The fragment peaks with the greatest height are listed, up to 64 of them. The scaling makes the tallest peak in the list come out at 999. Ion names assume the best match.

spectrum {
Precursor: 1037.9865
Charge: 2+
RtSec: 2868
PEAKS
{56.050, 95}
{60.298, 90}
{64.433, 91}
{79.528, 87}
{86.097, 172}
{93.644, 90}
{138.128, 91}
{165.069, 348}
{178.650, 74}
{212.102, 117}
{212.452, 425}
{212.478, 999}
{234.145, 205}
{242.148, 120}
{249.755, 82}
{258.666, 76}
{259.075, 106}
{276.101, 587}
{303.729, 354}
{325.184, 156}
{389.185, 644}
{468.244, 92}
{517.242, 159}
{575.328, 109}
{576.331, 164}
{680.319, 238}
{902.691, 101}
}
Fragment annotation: 234.15 (y2 +SK); 468.24 (y4 +AY); 680.32 (y6 +PD); 276.10 (b2 +M(+15.99)Q); 389.19 (b3 +I); 517.24 (b4 +Q); 212.10 (b2-CH4SO); 259.08 (b2-NH3); 325.18 (b3-CH4SO); 86.10 (L/I immonium)
Peptide candidates:
1) M(+15.99)QIQVTTEDGYLPDAYSK, probability 90%
Monoisotopic mass: 2073.9565 Da
Mass error: +0.9 ppm
Explained intensity: 42%
Backbone bonds with an ion: 6 of 17
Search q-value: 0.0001
Protein: Phosphatidylethanolamine-binding protein (PEBP) family (PEBP) (FTRO_0080480, A0A3F3H4S0)
Protein positions: 1-18
Observed mass: 2073.958 Da

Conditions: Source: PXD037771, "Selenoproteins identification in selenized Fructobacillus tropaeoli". The sample was taken from Fructobacillus tropaeoli. Sample conditions: strain: CRL 2034; material: cell-free extract; medium: MRSf; time: 24 h growth; extract: size-exclusion chromatography selenium peak fraction, trypsin digest. Digestion protease: trypsin. Peptides were fragmented with HCD and the spectra were recorded on Q Exactive HF.